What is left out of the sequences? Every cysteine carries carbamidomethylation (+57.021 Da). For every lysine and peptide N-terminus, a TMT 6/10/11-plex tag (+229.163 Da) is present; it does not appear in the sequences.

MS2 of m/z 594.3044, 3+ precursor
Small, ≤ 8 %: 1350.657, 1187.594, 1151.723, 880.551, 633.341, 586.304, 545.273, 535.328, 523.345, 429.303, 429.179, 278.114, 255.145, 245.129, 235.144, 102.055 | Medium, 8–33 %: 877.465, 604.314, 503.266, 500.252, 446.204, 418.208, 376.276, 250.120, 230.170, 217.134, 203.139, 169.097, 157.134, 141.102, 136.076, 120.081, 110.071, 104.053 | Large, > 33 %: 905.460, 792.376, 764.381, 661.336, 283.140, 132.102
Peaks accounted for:
792.38	b6
661.34	b5
283.14	PAN internal
905.46	b7
764.38	a6
132.10	y1
230.17	tag ion
446.20	PANY internal
136.08	imm Y
503.27	b3
104.05	imm M
169.10	PA internal
203.14	y2
877.47	a7
250.12	NY-CO internal
604.31	b4
141.10	PA-CO internal
586.30	b4-H2O
1350.66	b11
633.34	a5
102.06	imm E
1187.59	b10
278.11	NY internal
545.27	PANYV internal
Candidate: TGDTGMLPANYVEAI (very strong, 99%)
Theoretical neutral mass: 1779.8916 Da | Precursor mass error: -0.1 ppm | Precursor neutral mass: 1779.891 Da

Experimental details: organism=Homo sapiens. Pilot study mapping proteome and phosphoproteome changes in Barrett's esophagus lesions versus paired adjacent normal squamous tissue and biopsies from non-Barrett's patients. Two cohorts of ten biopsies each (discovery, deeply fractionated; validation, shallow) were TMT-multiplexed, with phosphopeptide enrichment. Recorded for this sample: material: esophageal biopsy; multiplexed: Barrett's esophagus, paired adjacent normal and non-Barrett's control biopsies. The digestion used trypsin. Mass spectrometer used: Q Exactive HF-X. Multiply charged fragments may be listed at their singly charged m/z, since the data were charge-deconvoluted.